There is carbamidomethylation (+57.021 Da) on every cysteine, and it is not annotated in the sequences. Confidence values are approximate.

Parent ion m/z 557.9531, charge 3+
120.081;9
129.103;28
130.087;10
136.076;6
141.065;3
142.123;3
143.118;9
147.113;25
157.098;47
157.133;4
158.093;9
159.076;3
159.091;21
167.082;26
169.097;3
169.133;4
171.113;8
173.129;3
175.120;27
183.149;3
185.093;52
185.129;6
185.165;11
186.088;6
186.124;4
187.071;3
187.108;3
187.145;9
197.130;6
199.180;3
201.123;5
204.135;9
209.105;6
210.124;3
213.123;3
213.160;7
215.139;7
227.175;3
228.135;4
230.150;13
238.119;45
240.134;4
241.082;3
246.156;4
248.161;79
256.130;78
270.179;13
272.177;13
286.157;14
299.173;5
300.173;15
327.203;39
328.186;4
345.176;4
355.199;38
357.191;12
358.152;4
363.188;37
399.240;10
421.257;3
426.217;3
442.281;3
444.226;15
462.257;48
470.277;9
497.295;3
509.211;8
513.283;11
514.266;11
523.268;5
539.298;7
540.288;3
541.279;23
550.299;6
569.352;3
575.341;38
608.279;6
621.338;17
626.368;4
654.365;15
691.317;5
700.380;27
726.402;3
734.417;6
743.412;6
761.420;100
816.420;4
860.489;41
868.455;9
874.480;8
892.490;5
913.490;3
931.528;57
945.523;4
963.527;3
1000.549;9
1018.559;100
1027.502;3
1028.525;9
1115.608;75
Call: AHGGADVTAGTLAEVFR (90%)
Mods: none
Elemental formula: C72H114N22O24
Calculated mass: 1670.8376 Da
Source protein: Dibenzothiophene monooxygenase (soxC3, A0ABY3ZHL3)
Protein positions: 82-98
Precursor neutral mass: 1670.837 Da
Stretches of unproven order: A1-H2, G3-D6, G10-T11, V15-F16
Peak identities: 120.081 -> immonium F, 158.093 -> y1-NH3, 175.120 -> y1, 209.105 -> b2, 421.257 -> y3, 509.211 -> b6, 550.299 -> y4, 608.279 -> b7, 621.338 -> y5, 691.317 -> b8-H2O, 734.417 -> y6, 874.480 -> y8-H2O, 892.490 -> y8, 945.523 -> y9-H2O, 963.527 -> y9

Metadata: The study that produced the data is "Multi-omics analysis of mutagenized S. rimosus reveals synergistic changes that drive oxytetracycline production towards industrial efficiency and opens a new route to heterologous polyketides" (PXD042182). The sample analysed here came from Streptomyces rimosus subsp. rimosus. The sample: material: cells. Proteins were subjected to digestion with trypsin. The mass spectrometer was Q Exactive HF. Peaks come from MaxQuant's processed lists, in which most multiply charged fragments are given as 1+.